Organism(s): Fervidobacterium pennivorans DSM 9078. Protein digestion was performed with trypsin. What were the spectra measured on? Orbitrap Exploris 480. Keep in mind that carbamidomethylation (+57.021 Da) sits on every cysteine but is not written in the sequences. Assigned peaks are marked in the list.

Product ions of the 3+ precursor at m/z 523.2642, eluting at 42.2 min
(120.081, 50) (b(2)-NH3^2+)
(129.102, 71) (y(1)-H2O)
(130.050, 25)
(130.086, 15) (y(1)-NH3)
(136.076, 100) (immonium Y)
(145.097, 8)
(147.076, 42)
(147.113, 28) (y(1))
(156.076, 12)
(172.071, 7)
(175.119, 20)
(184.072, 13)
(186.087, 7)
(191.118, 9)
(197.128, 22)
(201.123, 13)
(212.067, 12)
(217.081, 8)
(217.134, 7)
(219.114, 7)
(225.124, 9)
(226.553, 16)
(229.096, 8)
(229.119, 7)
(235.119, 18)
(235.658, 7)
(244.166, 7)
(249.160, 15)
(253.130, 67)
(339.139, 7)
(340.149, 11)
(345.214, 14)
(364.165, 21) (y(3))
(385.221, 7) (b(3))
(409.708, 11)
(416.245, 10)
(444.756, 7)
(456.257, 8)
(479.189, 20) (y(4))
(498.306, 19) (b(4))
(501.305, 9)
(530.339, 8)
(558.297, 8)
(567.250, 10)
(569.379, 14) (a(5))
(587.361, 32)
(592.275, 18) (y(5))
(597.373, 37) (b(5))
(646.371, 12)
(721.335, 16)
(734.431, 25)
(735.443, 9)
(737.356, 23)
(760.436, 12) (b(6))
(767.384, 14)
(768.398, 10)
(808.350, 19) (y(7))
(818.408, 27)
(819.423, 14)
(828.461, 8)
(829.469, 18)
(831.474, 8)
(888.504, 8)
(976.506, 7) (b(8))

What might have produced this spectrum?
VREIVYSELDGCK
Conf.: 99%
Probable second peptide in the scan: NSHVELGPFGNLKR (3+), giving 175.119: y(1), 339.139: b(3), 530.339: y(4), 567.250: b(5), 587.361: y(5), 734.431: y(6), 737.356: b(7), 888.504: y(8)